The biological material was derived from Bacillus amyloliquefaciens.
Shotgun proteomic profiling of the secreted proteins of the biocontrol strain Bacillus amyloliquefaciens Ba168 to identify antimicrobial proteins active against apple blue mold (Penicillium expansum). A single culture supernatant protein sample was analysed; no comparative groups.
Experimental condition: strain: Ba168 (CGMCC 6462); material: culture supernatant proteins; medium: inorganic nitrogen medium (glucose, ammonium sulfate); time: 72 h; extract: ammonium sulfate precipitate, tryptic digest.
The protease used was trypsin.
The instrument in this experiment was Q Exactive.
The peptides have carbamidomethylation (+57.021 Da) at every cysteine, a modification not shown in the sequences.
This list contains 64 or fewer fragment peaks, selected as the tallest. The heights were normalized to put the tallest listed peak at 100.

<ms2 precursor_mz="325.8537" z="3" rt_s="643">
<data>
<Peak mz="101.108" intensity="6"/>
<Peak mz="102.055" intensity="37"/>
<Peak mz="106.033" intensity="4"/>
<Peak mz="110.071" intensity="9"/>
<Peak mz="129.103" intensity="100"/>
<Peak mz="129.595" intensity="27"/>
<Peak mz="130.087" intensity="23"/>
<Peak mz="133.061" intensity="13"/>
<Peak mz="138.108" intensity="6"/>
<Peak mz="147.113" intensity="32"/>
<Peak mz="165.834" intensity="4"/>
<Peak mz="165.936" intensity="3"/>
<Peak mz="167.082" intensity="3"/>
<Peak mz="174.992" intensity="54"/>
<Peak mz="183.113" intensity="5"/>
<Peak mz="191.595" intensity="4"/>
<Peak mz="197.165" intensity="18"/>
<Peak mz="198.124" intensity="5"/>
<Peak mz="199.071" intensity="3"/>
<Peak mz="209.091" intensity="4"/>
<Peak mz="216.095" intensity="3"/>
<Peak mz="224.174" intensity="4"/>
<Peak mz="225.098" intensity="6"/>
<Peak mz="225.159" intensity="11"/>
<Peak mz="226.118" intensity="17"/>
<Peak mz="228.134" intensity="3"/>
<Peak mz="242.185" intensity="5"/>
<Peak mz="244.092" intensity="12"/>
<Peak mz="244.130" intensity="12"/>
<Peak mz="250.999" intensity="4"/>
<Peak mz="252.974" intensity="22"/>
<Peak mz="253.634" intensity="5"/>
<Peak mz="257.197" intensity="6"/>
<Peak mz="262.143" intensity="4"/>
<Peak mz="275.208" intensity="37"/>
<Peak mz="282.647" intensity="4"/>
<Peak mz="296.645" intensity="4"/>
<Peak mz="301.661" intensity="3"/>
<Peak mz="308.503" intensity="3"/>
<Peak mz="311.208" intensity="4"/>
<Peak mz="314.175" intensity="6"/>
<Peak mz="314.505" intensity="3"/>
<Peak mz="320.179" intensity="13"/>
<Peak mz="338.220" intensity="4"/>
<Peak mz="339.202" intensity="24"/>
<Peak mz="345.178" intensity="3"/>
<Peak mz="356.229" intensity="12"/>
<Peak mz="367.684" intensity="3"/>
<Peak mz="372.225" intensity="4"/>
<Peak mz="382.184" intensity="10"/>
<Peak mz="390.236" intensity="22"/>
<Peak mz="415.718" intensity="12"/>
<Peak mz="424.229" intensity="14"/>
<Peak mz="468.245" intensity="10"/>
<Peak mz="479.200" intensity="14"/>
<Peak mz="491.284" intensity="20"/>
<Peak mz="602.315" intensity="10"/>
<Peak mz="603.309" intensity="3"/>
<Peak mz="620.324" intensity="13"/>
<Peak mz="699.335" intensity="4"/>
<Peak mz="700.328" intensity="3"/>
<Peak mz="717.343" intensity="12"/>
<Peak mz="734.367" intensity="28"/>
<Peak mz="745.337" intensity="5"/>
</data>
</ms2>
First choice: KLNEKESK, leaning
Measured neutral mass: 974.539 Da
Identified fragments:
* 101.108 = a1+
* 102.055 = Imm-E
* 129.103 = y1-H2O+
* 130.087 = y1-NH3+
* 147.113 = y1+
* 224.174 = b2-H2O+
* 225.159 = b2-NH3+
* 242.185 = b2+
* 301.661 = y5-H2O++
* 320.179 = precursor-NH3+++
* 338.220 = b3-H2O+
* 339.202 = b3-NH3+
* 345.178 = y3-H2O+
* 356.229 = b3+
* 367.684 = y6++
* 415.718 = y7-NH3++
* 424.229 = y7++
* 468.245 = b4-NH3+
* 491.284 = y4+
* 602.315 = y5-H2O+
* 620.324 = y5+
* 717.343 = y6-NH3+
* 734.367 = y6+